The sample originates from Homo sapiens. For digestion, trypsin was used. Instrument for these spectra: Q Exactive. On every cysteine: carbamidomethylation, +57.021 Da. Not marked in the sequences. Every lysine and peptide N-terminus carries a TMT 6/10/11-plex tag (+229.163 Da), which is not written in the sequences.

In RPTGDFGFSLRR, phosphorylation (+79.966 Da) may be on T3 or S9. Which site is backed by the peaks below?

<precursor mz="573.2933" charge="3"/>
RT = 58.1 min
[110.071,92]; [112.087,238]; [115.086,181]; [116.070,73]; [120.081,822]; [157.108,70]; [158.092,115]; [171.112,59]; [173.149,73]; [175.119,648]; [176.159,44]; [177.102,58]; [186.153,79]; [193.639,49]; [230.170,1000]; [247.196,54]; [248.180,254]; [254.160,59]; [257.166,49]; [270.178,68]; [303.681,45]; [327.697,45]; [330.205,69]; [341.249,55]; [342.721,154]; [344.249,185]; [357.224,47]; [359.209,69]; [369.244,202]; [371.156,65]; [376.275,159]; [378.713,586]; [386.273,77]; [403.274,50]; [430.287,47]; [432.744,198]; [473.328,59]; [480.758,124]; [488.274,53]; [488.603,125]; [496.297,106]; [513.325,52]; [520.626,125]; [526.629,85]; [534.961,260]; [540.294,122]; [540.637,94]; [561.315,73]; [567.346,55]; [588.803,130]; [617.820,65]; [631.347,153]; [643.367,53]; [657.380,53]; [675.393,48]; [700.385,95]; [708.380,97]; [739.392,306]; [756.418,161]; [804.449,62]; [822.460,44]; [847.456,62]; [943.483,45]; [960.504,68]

The modification must be on S9, not on T3, to fit b5(2+) at 378.713, b7(2+) at 480.758 and b5 at 756.418. So it is S9: RPTGDFGFS[Phospho]LRR.

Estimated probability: 0.99
Ion assignments: {"230.170": "tag ion", "120.081": "immonium F", "175.119": "y1", "378.713": "b5(2+)", "739.392": "b5-17", "112.087": "immonium R-17", "432.744": "y7-98(2+)", "756.418": "b5", "588.803": "b9-98(2+)", "480.758": "b7(2+)", "158.092": "y1-17", "540.637": "prec-98(3+)", "386.273": "b1", "157.108": "y1-18", "359.209": "y6-98(2+)", "960.504": "b7", "371.156": "int(PTGD)", "617.820": "y11-98(2+)", "567.346": "b3-17", "513.325": "y4-98", "193.639": "b1(2+)", "257.166": "y4-98(2+)", "943.483": "b7-17"}